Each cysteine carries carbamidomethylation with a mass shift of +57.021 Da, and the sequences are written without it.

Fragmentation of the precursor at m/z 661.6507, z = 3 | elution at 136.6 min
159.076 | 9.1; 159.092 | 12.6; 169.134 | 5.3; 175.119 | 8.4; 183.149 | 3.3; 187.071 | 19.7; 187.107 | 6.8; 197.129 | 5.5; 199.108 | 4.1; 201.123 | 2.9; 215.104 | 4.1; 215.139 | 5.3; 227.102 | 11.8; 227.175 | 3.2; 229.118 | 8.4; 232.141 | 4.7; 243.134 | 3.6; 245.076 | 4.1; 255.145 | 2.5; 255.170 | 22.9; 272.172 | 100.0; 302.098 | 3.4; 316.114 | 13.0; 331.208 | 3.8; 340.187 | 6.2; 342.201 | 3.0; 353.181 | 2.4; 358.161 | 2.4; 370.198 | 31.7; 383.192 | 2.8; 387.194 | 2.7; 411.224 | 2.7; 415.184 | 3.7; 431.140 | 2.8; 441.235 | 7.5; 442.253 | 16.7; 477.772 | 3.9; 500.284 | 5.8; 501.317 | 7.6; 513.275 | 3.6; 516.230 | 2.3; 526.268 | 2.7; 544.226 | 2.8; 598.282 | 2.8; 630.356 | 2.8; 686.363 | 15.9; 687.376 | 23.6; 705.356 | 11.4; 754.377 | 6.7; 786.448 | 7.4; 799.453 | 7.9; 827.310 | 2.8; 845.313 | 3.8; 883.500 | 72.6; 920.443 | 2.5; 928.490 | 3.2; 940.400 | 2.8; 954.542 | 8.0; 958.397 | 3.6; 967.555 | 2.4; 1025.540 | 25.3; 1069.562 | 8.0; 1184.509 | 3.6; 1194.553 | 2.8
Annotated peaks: {"y1+ +R": 175.12, "y2+ +P": 272.17, "y3+ +D": 387.19, "y4+ +L": 500.28, "y5+ +W": 686.36, "y6+ +L": 799.45, "y7+ +E": 928.49, "y8+ +P": 1025.54, "y8++": 513.28, "b2+ +GE": 187.07, "b3+ +E": 316.11, "b4+ +V": 415.18, "b8+": 845.31, "b9+ +L": 958.40, "b11+ +PE": 1184.51, "y2-NH3+": 255.15, "b8-H2O+": 827.31, "b9-H2O+": 940.40, "a2+": 159.08, "int PE-CO": 199.11, "int EV-CO": 201.12, "int EL-CO": 215.14, "int PE": 227.10, "int EV": 229.12, "int EL": 243.13, "int ED": 245.08, "int GED": 302.10, "int ELP": 340.19, "int EEV": 358.16, "int GEDE": 431.14, "int PELW": 526.27, "int PELWLD": 754.38, "imm(W)": 159.09}
ID: GEEVGEDELPELWLDPR
Match probability: 99%
Molecular formula: C87H131N21O32; Theoretical neutral mass: 1981.9269 Da; Error: +1.7 ppm; Backbone bonds with an ion: 12 of 16; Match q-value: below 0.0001; Source protein: Cytochrome oxidase d subunit I (cydA, O67370); Taxon: Aquifex aeolicus; Order taken from the database: G1-E2, G5-E8

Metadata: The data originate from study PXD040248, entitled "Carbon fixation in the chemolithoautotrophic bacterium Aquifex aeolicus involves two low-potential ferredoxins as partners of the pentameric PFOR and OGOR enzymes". The sample analysed here came from Aquifex aeolicus. Recorded for this sample: strain: VF5; material: cells; medium: SME mineral medium with thiosulfate under H2/CO2; time: late exponential phase; extract: total protein extract (5% SDS), S-Trap digestion. Proteolysis was carried out with trypsin. Acquired on Q Exactive with HCD.